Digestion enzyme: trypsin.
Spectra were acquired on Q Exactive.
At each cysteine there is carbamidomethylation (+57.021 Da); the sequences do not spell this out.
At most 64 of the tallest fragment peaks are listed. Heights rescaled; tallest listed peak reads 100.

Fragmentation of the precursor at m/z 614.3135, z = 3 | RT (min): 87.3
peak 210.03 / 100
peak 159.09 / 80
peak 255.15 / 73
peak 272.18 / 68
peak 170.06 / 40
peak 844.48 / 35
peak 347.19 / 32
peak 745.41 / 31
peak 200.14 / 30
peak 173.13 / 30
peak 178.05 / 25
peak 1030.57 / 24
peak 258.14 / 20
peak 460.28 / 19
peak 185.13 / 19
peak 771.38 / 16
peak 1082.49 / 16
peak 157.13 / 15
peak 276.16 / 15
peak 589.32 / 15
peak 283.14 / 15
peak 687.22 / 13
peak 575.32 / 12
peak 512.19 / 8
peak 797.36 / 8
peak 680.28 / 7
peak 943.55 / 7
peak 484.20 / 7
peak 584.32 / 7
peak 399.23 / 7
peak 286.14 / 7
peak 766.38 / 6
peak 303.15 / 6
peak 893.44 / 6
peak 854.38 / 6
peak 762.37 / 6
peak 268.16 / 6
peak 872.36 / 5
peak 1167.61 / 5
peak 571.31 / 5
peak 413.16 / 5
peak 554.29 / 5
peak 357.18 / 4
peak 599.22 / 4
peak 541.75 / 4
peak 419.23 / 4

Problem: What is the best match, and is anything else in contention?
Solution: WLADMGHSVVGVEIAEK - 99%

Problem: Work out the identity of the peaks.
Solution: {"157.13": "int. LA-CO", "159.09": "imm. W", "185.13": "int. LA", "258.14": "y2-H2O", "272.18": "a2", "276.16": "y2", "286.14": "int. GVE", "347.19": "y3", "399.23": "int. GVEI", "413.16": "int. MGHS", "460.28": "y4", "571.31": "y5-H2O", "575.32": "y11-H2O^2+", "584.32": "y11^2+", "589.32": "y5", "745.41": "y7", "762.37": "y15-H2O^2+", "771.38": "y15^2+", "844.48": "y8", "943.55": "y9", "1030.57": "y10", "1167.61": "y11"}

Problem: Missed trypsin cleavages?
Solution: No missed cleavages.

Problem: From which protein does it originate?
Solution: thiopurine S-methyltransferase (TPMT, B5XCX0), residues 117 to 133.

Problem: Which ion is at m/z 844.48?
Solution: The ion at m/z 844.48 is y8, corresponding to the last 8 residues (VGVEIAEK), charge 1+.

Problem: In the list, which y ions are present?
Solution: y2, y3, y4, y5, y7, y8, y9, y10, y11 and y15.